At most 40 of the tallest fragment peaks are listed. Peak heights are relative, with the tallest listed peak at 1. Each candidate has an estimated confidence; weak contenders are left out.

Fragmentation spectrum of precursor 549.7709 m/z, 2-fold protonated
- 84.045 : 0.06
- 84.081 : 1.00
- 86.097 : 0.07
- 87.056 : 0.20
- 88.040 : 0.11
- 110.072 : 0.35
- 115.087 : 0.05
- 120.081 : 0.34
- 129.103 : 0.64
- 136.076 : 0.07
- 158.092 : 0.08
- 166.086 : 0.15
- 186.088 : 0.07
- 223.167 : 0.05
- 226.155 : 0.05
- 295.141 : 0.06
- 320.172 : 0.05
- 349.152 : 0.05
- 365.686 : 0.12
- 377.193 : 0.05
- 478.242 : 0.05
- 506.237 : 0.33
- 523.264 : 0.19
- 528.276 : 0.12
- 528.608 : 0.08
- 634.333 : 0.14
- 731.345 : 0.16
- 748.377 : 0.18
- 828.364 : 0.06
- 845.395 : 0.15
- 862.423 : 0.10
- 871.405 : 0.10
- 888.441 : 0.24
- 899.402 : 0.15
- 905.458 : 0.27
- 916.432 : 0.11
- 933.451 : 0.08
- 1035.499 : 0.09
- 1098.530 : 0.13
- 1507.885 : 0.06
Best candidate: RYGEKNNAF
Estimated confidence: confident, 99%
PTMs: none
Molecular formula: C48H71N15O15
Theoretical neutral mass: 1097.5254 Da
Intensity explained: 58%
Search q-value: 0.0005
Protein: Protein BTG3 (BTG3, Q14201)
Location: 104-112
Species: Homo sapiens
Measured neutral mass: 1097.527 Da
Annotation: imm E-18 at 84.05, imm K-17 at 84.08, imm N at 87.06, imm F at 120.08, imm Y at 136.08, y1 at 166.09, b2 at 320.17, b6-18^2+ at 365.69, b3 at 377.19, a4 at 478.24, b4 at 506.24, b5 at 634.33, b6-17 at 731.35, b6 at 748.38, b7-17 at 845.40, b7 at 862.42, a8 at 905.46, b8-17 at 916.43, b8 at 933.45, p at 1098.53

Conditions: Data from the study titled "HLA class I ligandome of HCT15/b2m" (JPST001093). Species sampled: Homo sapiens. There was no protease digestion in this experiment. MS instrument: Q Exactive.